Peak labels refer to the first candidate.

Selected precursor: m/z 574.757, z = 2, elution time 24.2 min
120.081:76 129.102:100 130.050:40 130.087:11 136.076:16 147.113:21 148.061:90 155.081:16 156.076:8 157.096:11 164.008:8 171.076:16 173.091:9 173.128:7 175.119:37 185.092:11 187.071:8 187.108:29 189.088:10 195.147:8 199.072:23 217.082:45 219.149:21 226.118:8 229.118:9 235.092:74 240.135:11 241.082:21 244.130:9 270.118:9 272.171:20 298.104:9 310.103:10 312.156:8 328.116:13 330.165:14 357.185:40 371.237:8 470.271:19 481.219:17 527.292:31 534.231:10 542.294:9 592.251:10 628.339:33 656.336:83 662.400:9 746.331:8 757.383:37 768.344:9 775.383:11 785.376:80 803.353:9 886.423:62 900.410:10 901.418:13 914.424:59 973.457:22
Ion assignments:
148.061 y1
656.336 b6
785.376 b7
235.092 y2
886.423 a8
914.424 b8
217.082 y2-H2O
130.050 y1-H2O
357.185 b3
757.383 a7
628.339 a6
527.292 b5
470.271 b4
768.344 b7-NH3
Candidates, best first:
1. RAELGEEESE - very high
Mods: none
Elemental formula: C45H73N13O22
Share of listed intensity explained: 49%
Backbone bonds with an ion: 7 of 9
Stretches of unproven order: R1-E3

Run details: Trypsin shaving of the conidial surface of four Aspergillus species (A. fumigatus, A. fischeri, A. oerlinghausenensis, A. lentulus) in resting and swollen (4 h germinated) conidia. The aim is to find surface proteins unique to A. fumigatus. Three biological replicates per species. The proteins had been digested by trypsin. Instrument for these spectra: Q Exactive HF.